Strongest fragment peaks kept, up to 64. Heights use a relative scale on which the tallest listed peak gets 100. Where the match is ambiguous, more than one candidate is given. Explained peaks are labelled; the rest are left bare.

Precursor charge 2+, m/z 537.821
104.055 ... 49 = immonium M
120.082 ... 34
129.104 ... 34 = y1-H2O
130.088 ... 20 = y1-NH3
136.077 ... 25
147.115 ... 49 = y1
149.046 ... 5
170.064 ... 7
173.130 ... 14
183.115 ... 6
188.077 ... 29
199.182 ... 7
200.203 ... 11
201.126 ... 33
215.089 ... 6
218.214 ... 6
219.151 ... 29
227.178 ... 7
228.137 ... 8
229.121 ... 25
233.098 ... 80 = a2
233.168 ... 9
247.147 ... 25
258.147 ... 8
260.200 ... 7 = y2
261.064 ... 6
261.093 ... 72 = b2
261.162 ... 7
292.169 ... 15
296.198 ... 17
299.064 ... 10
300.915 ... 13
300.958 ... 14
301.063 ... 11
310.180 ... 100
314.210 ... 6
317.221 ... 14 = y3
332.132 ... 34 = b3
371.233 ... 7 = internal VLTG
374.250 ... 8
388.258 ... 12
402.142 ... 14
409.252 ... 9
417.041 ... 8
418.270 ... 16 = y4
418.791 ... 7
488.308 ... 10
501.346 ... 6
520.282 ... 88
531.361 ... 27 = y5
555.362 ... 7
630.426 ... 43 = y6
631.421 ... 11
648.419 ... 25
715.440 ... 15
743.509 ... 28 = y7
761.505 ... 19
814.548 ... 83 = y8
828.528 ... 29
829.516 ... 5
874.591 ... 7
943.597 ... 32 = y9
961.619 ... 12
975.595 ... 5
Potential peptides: {"MEALVLTGIK": "very high, 99%"}
Bond coverage: 9 of 9
Protein match: Zinc-dependent alcohol dehydrogenase family protein (KII88_01880, A0AB35FY11)
Protein positions: 1-10
Taxon: Leuconostoc gelidum
Precursor neutral mass: 1073.627 Da
Order taken from the database: none
Likely interfering peptide: LSILFLLQK/2 at m/z 537.86, with b2 201.126, b3 314.210, y3 388.258, y4 501.346, y5 648.419, y6 761.505, y7 874.591, y8 961.619

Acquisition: Experimental condition: material: bacterial cells; medium: meat simulation medium; time: exponential growth phase. The peptides come from proteins digested with trypsin. Measured on Q Exactive HF-X (HCD).